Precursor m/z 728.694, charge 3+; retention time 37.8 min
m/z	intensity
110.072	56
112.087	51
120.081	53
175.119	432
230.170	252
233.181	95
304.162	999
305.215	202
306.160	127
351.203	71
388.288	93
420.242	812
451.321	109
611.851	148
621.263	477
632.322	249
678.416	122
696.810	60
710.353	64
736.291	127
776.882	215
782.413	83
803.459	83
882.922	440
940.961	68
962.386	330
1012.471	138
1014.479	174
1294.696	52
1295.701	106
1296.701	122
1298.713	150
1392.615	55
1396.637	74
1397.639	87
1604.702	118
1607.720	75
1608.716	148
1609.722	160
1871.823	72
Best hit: [+304.2071]-DPDASK[+304.2071]PEDW[+15.9949]DER
Match confidence: 0.75
Assignments:
110.072	56	n/a
112.087	51	immonium R-NH3
120.081	53	n/a
175.119	432	y1
230.170	252	n/a
233.181	95	n/a
304.162	999	y2
305.215	202	whole tag
306.160	127	n/a
351.203	71	n/a
388.288	93	n/a
420.242	812	b1
451.321	109	n/a
611.851	148	b6 2+
621.263	477	y4
632.322	249	b3
678.416	122	n/a
696.810	60	n/a
710.353	64	n/a
736.291	127	y5
776.882	215	y10 2+
782.413	83	b9 2+
803.459	83	int PDASK[+304.2071]
882.922	440	y12 2+
940.961	68	b11 2+
962.386	330	y7
1012.471	138	n/a
1014.479	174	n/a
1294.696	52	n/a
1295.701	106	n/a
1296.701	122	n/a
1298.713	150	n/a
1392.615	55	n/a
1396.637	74	n/a
1397.639	87	n/a
1604.702	118	n/a
1607.720	75	n/a
1608.716	148	n/a
1609.722	160	n/a
1871.823	72	n/a

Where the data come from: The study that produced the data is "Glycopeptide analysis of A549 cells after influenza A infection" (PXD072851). Sample details: organism: Homo sapiens; influenza A virus; strain: A549; material: cells; fraction: F14. The digesting enzyme was trypsin. The technique used to fragment the peptides was HCD.